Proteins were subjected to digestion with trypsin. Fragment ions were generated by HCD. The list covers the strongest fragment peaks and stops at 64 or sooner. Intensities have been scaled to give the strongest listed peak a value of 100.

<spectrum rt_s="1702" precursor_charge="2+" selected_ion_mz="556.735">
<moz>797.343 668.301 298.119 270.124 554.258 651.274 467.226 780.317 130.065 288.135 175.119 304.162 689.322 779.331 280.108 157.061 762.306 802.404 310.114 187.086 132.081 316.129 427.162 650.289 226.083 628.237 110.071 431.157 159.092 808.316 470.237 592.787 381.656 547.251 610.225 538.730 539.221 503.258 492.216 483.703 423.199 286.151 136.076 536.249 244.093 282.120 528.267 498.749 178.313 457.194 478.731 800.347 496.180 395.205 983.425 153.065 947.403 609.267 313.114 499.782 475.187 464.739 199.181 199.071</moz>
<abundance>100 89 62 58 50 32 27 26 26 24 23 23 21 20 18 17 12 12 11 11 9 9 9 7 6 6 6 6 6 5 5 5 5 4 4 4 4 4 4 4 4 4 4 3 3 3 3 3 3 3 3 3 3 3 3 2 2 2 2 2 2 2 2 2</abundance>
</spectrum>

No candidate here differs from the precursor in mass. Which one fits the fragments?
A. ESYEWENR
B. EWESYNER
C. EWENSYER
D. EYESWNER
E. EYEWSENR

C
The matched b and y ions number 3 for A, 7 for B, 9 for C, 4 for D and 3 for E.

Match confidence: high, 99%
Matched peaks: [(797.343, "y6"), (668.301, "y5"), (298.119, "b2-H2O"), (554.258, "y4"), (651.274, "y5-NH3"), (467.226, "y3"), (780.317, "y6-NH3"), (288.135, "a2"), (175.119, "y1"), (304.162, "y2"), (779.331, "y6-H2O"), (316.129, "b2"), (427.162, "b3-H2O"), (650.289, "y5-H2O"), (226.083, "EN-H2O internal"), (628.237, "b5-H2O"), (159.092, "immonium W"), (492.216, "y7^2+"), (483.703, "y7-NH3^2+"), (286.151, "y2-H2O"), (136.076, "immonium Y"), (536.249, "y4-H2O"), (244.093, "EN internal"), (983.425, "y7")]